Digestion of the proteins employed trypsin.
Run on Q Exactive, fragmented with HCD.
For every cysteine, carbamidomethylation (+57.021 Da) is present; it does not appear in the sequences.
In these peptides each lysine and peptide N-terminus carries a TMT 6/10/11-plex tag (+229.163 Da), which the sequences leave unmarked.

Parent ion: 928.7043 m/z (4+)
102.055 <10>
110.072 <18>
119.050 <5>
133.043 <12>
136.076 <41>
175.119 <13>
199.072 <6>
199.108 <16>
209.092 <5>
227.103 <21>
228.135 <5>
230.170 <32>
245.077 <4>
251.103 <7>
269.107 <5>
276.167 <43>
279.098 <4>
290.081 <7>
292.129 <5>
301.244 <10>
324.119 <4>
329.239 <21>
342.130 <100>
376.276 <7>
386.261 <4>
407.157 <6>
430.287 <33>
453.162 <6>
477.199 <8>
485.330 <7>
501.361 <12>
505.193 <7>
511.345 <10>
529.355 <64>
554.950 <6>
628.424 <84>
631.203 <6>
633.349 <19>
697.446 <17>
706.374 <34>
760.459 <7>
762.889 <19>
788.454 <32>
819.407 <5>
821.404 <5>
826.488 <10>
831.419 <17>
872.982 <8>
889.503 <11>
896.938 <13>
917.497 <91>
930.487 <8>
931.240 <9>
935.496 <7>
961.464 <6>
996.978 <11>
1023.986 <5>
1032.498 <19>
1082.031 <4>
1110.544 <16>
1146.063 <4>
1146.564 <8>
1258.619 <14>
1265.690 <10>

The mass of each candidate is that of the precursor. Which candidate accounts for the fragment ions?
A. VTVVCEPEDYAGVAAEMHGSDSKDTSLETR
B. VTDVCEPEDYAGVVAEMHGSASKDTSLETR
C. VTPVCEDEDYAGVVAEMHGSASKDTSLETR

Option A. Matches (b and y ions) = 22 for A, 8 for B and 8 for C.

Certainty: almost certain
Ion assignments:
102.055  imm(E)
110.072  imm(H)
133.043  imm(C(cam))
136.076  imm(Y)
175.119  y1
199.108  int(EP-CO)
209.092  int(EP-H2O)
227.103  int(EP)
228.135  int(AGV)
230.170  tag ion
245.077  int(ED)
251.103  int(DY-CO)
269.107  int(MH)
276.167  y2
279.098  int(DY)
290.081  int(CE)
292.129  int(YAG)
301.244  a1
324.119  int(PED-H2O)
329.239  b1
342.130  int(PED)
407.157  int(DYAG)
430.287  b2
501.361  a3
505.193  int(PEDY)
511.345  b3-H2O
529.355  b3
628.424  b4
633.349  y9++
706.374  y6
760.459  a5
762.889  y12++
788.454  b5
821.404  y7
831.419  y13++
889.503  a6
896.938  y14++
917.497  b6
961.464  y15++
996.978  y16++
1023.986  y17-NH3++
1032.498  y17++
1082.031  y18++
1110.544  y19++
1146.063  y20++
1146.564  y20++ 13C
1258.619  b9
1265.690  y9